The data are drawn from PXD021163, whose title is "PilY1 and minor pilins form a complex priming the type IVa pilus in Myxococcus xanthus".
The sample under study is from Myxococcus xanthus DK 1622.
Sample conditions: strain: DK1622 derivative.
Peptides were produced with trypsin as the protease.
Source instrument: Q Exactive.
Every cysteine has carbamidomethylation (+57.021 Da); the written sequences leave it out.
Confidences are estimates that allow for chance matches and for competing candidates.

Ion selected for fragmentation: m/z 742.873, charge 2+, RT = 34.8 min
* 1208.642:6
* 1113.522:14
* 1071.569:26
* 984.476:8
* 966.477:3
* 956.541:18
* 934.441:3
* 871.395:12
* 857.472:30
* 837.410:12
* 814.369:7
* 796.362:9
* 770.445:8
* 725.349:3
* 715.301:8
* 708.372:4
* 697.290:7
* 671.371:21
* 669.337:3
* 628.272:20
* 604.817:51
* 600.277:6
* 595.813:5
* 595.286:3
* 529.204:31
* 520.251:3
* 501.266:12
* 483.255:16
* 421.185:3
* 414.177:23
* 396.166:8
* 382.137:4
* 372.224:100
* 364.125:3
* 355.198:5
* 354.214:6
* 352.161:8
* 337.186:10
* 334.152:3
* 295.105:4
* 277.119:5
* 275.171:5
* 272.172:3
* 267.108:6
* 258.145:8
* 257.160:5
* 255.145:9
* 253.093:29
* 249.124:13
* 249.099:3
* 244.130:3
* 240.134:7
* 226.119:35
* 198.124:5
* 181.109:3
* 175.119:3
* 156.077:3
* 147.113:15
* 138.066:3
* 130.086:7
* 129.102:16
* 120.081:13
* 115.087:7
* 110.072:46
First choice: FEHDVSVGIEPQK (0.99)
Chemical formula: C66H101N17O22 | Monoisotopic mass: 1483.7307 Da | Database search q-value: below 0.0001 | From protein: Peptidase, M14 family (MXAN_0964, Q1DDP8)
Assignments: {"110.072": "Imm-H", "120.081": "Imm-F", "129.102": "y1-H2O", "130.086": "y1-NH3", "147.113": "y1", "198.124": "internal PQ-CO", "226.119": "internal PQ", "244.130": "internal SVG", "249.099": "internal EH-H2O", "249.124": "a2", "253.093": "internal HD", "257.160": "y2-H2O", "258.145": "y2-NH3", "267.108": "internal EH", "275.171": "y2", "277.119": "b2", "352.161": "internal HDV", "354.214": "y3-H2O", "355.198": "y3-NH3", "364.125": "internal EHD-H2O", "372.224": "y3", "382.137": "internal EHD", "396.166": "b3-H2O", "414.177": "b3", "483.255": "y4-H2O", "501.266": "y4", "529.204": "b4", "595.813": "y11-H2O++", "600.277": "a5", "604.817": "y11++", "628.272": "b5", "669.337": "y12++", "671.371": "y6", "697.290": "b6-H2O", "715.301": "b6", "770.445": "y7", "796.362": "b7-H2O", "814.369": "b7", "857.472": "y8", "871.395": "b8", "956.541": "y9", "966.477": "b9-H2O", "984.476": "b9", "1071.569": "y10", "1113.522": "b10"}